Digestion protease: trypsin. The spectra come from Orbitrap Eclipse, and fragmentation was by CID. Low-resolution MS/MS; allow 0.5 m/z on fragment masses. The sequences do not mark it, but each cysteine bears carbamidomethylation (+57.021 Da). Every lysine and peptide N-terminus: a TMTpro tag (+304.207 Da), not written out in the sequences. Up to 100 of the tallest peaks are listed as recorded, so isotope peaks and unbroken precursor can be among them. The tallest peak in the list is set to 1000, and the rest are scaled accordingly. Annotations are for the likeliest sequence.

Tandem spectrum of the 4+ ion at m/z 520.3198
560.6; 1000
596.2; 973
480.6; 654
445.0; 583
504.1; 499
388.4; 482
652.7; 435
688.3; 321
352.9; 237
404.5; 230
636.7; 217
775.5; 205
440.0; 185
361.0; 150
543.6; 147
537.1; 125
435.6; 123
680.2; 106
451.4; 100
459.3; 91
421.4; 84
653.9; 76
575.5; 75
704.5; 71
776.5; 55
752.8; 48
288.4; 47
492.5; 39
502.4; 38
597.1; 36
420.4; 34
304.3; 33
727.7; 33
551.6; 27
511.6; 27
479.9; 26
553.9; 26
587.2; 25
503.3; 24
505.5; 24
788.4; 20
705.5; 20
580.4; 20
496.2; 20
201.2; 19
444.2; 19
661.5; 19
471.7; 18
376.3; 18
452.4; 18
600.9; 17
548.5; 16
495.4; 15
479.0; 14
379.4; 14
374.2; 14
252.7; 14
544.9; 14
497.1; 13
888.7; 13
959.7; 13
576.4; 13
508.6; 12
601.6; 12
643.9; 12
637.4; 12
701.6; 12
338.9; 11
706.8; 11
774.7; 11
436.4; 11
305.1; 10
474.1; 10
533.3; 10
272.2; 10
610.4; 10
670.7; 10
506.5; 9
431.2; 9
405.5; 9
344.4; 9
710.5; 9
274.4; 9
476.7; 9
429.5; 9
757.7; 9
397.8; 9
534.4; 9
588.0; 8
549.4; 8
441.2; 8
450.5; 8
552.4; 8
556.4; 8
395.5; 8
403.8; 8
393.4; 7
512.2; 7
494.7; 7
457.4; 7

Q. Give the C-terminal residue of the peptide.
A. Lysine (K).

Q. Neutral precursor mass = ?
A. 2077.250 Da, found by subtracting 1.00728 from the m/z and multiplying the difference by 4.

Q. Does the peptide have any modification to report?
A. No, none to report.

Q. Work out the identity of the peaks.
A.
304.3,y2^2
352.9,b4^2
361.0,y3^2
388.4,b5^2
404.5,y4^2
435.6,y9^3
440.0,y5^2
445.0,b6^2
451.4,y1
452.4,y1 iso1
459.3,y10^3
480.6,b7^2
504.1,y6^2
537.1,b8^2
551.6,y7-18^2
560.6,y7^2
575.5,b3
576.4,b3 iso1
596.2,y8^2
636.7,b10^2
652.7,y9^2
680.2,b11^2
688.3,y10^2
704.5,b4
705.5,b4 iso1
752.8,y11^2
775.5,b5
776.5,b5 iso1

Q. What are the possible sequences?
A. AQAEALALQASLRK (confidence 0.99)